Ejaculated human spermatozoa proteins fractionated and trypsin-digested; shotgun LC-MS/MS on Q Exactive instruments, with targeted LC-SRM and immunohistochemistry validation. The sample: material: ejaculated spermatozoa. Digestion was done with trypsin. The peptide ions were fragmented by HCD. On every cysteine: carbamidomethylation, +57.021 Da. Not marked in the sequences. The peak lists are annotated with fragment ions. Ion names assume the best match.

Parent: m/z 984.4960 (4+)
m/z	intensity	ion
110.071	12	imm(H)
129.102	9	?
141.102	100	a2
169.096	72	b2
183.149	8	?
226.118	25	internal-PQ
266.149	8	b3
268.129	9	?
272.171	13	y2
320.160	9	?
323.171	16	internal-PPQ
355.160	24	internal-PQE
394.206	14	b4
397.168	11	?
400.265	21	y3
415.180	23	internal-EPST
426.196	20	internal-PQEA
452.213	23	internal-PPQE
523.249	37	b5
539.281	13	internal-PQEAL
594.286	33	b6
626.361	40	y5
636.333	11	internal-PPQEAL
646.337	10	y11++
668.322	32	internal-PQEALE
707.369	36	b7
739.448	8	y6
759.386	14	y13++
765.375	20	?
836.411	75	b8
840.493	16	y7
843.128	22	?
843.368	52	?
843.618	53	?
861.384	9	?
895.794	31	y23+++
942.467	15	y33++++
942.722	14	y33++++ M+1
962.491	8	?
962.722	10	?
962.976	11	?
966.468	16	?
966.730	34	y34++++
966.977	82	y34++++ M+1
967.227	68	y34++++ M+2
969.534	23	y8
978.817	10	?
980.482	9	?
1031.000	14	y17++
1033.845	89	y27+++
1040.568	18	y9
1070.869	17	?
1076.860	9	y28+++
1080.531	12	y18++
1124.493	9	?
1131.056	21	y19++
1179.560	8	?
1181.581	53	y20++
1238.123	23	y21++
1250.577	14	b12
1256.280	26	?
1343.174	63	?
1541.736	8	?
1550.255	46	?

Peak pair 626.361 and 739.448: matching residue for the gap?
Gap 113.087: leucine or isoleucine (L/I), residue mass 113.084.

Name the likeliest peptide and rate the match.
APPQEALEPSTEPLLTTVEEREPENHAETLPEKPR
Probability correct: 0.98